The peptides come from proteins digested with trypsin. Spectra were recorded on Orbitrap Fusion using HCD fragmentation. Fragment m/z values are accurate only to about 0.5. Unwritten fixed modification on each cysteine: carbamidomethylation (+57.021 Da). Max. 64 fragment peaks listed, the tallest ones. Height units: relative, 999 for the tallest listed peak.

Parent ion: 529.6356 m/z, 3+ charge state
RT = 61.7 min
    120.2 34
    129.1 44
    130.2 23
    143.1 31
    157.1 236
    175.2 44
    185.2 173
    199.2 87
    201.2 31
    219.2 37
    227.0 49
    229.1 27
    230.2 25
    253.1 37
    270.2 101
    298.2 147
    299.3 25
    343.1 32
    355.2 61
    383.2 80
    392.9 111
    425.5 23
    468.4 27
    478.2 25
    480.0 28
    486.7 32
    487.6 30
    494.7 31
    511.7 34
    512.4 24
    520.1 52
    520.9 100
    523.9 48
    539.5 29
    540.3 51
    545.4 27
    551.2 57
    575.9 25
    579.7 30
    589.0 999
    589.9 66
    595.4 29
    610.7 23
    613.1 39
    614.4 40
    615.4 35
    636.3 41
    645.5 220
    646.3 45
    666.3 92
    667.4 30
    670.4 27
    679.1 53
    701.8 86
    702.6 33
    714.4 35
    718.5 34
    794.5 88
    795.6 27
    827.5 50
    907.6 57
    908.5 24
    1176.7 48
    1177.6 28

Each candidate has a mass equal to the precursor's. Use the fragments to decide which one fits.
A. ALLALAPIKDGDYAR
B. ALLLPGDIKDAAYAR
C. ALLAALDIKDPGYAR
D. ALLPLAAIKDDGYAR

B
Matches (b and y ions) = 7 for A, 15 for B, 7 for C and 8 for D.

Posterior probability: 0.99
Marked peaks: a2 or y1-H2O = 157.1, y1 = 175.2, b2 = 185.2, y2-NH3 = 229.1, a3 = 270.2, b3 = 298.2, y11^3+ = 392.9, y10^2+ = 540.3, y5 = 551.2, y11^2+ = 589.0, y12^2+ = 645.5, y6 = 666.3, y6 M+1 = 667.4, y13^2+ = 701.8, y7 = 794.5, y7 M+1 = 795.6, y8 = 907.6, y8 M+1 = 908.5, y11 = 1176.7, y11 M+1 = 1177.6